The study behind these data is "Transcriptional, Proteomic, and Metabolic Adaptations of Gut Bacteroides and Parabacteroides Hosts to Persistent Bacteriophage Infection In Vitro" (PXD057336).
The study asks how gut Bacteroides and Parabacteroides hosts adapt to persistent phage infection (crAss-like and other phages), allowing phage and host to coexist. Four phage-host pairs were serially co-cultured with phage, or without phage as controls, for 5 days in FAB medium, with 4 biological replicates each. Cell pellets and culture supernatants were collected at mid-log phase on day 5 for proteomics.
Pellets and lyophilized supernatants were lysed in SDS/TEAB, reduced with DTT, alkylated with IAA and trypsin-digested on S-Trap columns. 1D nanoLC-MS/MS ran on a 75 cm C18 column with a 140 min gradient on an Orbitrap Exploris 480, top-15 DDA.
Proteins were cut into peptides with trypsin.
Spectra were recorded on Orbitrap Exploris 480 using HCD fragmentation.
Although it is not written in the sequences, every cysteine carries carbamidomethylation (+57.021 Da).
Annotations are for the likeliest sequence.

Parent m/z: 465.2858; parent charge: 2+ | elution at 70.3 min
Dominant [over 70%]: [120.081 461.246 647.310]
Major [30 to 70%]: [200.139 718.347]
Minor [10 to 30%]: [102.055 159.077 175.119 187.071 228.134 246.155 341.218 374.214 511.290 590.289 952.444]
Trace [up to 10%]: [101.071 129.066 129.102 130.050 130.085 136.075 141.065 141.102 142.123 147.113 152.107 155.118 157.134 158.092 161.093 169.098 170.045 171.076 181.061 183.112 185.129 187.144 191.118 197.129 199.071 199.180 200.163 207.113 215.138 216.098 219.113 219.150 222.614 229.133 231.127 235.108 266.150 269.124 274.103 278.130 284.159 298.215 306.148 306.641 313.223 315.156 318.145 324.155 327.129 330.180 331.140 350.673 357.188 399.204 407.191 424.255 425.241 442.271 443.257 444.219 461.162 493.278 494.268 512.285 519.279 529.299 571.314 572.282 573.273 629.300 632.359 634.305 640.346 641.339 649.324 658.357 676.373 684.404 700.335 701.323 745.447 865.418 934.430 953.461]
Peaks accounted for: nothing assigned
Leading candidate: none found
Precursor neutral mass: 928.557 Da